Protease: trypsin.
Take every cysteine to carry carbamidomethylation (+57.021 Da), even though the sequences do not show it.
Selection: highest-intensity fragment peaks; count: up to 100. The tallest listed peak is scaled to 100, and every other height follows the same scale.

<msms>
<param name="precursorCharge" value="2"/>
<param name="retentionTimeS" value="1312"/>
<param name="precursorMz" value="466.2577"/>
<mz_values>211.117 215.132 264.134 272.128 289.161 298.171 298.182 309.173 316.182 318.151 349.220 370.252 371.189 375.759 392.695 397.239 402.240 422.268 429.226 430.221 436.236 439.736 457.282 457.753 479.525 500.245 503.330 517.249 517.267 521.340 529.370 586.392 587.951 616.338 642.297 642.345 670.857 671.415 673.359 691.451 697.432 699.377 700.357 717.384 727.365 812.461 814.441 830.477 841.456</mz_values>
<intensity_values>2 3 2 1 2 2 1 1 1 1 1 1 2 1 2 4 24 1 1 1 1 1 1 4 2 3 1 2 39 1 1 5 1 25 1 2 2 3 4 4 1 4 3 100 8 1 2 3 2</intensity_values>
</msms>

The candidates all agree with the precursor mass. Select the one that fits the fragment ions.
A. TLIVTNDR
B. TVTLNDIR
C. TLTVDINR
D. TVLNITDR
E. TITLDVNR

Answer: C

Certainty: firm, 99%
Fragment assignments: 289.161 is y(2) +NR, 402.240 is y(3) +I, 517.267 is y(4) +D, 616.338 is y(5) +V, 717.384 is y(6) +T, 830.477 is y(7) +L, 316.182 is b(3) +TLT, 272.128 is y(2)-NH3, 500.245 is y(4)-NH3, 699.377 is y(6)-H2O, 700.357 is y(6)-NH3, 812.461 is y(7)-H2O, 298.171 is b(3)-H2O, 397.239 is b(4)-H2O, 457.753 is precursor-NH3 2+